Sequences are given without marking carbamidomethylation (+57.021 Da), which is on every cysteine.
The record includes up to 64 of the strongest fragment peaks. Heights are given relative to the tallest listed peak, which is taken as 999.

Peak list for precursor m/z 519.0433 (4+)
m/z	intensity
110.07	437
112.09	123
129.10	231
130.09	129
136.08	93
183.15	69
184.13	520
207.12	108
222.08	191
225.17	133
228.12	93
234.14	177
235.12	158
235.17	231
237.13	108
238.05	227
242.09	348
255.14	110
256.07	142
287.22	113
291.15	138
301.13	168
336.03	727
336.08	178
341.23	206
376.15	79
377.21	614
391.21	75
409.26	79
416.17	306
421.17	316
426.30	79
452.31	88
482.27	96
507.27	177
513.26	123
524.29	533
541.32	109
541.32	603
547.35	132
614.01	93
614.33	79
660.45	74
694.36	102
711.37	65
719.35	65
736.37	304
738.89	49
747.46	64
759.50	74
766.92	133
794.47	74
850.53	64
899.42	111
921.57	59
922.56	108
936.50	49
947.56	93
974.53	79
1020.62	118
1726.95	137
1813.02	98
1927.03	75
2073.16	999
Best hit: RIRDPDYHVALRPHLSK (very strong, 99%)
Monoisotopic mass: 2072.1392 Da; Precursor error: +2.4 ppm; Intensity explained: 41%; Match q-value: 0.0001; Order taken from the database: R1-R3, P5-D6, Y7-H8, L11-H14
Fragment assignments: 234.14 = y2; 850.53 = y7; 921.57 = y8; 1020.62 = y9; 766.92 = y13²⁺; 426.30 = b3; 541.32 = b4; 377.21 = b6²⁺; 1726.95 = b14; 614.01 = b15³⁺; 1927.03 = b16; 129.10 = y1-H2O; 130.09 = y1-NH3; 409.26 = b3-NH3; 524.29 = b4-NH3; 736.37 = b6-NH3; 899.42 = b7-NH3; 2073.16 = prec; 376.15 = int. PDY; 482.27 = int. IRDP; 112.09 = Imm-R-NH3

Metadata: Embryos from imbibed half-grains were extracted in 8 M urea, digested with Lys-C and trypsin, and SDB-XC desalted. Phosphopeptides were enriched by HAMMOC titania tips and analysed by LC-MS/MS on a TripleTOF 5600. Sample conditions: organism: Hordeum vulgare; strain: Golden Promise; material: embryo; extract: phosphopeptide enrichment (HAMMOC, titania). Cleaved with trypsin. The mass spectrometer used for acquisition was TripleTOF 5600.